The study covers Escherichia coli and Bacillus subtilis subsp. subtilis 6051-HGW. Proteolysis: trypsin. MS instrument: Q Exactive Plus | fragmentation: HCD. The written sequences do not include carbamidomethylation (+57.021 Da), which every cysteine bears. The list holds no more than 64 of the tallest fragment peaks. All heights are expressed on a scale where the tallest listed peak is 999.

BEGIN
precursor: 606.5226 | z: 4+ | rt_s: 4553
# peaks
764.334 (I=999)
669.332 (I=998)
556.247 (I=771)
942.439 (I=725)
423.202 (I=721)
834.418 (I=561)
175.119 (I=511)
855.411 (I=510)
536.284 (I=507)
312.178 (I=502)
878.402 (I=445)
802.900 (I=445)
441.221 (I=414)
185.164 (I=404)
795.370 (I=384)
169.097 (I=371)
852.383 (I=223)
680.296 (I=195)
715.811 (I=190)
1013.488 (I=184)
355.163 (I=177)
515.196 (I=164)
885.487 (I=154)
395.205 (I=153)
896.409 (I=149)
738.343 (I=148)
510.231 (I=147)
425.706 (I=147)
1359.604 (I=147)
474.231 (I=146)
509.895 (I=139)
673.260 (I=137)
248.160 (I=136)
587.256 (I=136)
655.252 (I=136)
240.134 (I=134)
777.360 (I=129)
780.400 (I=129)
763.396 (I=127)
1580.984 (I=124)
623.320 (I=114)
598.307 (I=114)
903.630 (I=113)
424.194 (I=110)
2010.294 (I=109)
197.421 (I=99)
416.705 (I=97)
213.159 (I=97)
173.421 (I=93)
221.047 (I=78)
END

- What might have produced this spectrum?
  DGLHISDGTPAADCASWLDEHR
Assignment confidence: confident
Close rivals: n/a

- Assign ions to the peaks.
  175.12 y1, 312.18 y2, 441.22 y3, 556.25 y4, 669.33 y5, 855.41 y6, 942.44 y7, 1013.49 y8, 587.26 y9²⁺, 680.30 y11²⁺, 715.81 y12²⁺, 764.33 y13²⁺, 509.90 y13³⁺, 423.20 b4, 536.28 b5, 623.32 b6, 738.34 b7, 795.37 b8, 896.41 b9, 424.19 y3-NH3, 777.36 b8-H2O, 878.40 b9-H2O, 395.21 a4, 169.10 internal PA, 240.13 internal PAA, 355.16 internal PAAD, 515.20 internal PAADC, 510.23 y13³⁺+i

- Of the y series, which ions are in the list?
  y1, y2, y3, y4, y5, y6, y7, y8, y9, y11, y12 and y13.

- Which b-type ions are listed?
  b4, b5, b6, b7, b8 and b9.